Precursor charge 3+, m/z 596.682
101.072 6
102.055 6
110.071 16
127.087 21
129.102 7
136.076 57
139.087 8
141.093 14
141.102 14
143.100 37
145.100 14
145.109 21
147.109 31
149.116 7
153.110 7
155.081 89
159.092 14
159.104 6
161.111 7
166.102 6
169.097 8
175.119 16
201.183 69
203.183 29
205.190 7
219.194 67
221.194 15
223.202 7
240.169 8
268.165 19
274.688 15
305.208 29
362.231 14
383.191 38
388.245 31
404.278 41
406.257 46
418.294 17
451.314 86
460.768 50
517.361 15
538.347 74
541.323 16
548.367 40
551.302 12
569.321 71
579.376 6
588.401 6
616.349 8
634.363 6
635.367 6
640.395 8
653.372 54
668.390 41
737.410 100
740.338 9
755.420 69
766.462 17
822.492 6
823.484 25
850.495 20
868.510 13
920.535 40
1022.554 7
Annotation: 451.314 y1 +K[iTRAQ8plex] | 538.347 y2 +S | 653.372 y3 +D | 766.462 y4 +L | 823.484 y5 +G | 920.535 y6 +P | 460.768 y6^2+ | 406.257 b1 +[iTRAQ8plex]-T | 569.321 b2 +Y | 668.390 b3 +V | 755.420 b4 +S | 868.510 b5 +I | 635.367 y3-H2O | 551.302 b2-H2O | 737.410 b4-H2O | 850.495 b5-H2O | 541.323 a2 | 640.395 a3 | 127.087 internal PG-CO | 155.081 internal PG | 268.165 internal IPG | 383.191 internal PGLD | 136.076 Imm-Y
Proposed sequence: [iTRAQ8plex]-TYVSIPGLDSK[iTRAQ8plex] [99%]
Modifications: an iTRAQ 8-plex tag on the N-terminus and an iTRAQ 8-plex tag on K11; Calculated mass: 1787.0290 Da; Cleavages seen: 10 of 10; Protein match: valine--tRNA ligase (PCOR1329_LOCUS55337, A0ABN9V7H4); Neutral mass: 1787.024 Da; Order not shown by the fragments: none

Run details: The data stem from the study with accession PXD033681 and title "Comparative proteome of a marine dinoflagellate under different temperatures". The sample analysed here came from Prorocentrum donghaiense. Recorded for this sample: material: cells; medium: K medium in filtered seawater (30 psu); itraq mix: 19, 22, 25 and 28 °C, two biological replicates each. Enzyme used for proteolysis: trypsin. Instrument and fragmentation method: Q Exactive, HCD.